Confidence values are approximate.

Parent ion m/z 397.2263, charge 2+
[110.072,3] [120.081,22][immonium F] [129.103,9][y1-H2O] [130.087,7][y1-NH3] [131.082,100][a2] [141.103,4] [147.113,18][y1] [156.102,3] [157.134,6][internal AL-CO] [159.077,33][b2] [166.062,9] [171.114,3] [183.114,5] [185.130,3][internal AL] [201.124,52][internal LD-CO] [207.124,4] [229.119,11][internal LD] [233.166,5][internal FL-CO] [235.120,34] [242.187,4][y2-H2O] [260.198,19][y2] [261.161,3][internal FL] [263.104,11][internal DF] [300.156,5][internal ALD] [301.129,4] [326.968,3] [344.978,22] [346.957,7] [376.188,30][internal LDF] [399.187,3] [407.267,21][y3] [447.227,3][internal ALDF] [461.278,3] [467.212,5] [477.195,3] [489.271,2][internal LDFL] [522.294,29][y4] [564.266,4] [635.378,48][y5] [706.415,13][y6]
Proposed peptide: SALDFLK (prob. 0.99)
Mods: none
Theoretical neutral mass: 792.4382 Da
Share of listed intensity explained: 79%
Bond coverage: 6 of 6
Precursor neutral mass: 792.438 Da
Specificity: one end was not made by the enzyme

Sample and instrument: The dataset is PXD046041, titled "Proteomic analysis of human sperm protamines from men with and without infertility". In terms of species, the sample is from Homo sapiens. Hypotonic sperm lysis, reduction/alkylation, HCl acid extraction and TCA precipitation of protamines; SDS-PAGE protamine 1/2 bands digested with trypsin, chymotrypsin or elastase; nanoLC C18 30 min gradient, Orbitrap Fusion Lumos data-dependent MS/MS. Recorded for this sample: material: sperm; extract: acid-extracted protamines, gel bands of protamine 1 and 2. Proteolysis: trypsin. The spectra were recorded on Orbitrap Fusion Lumos.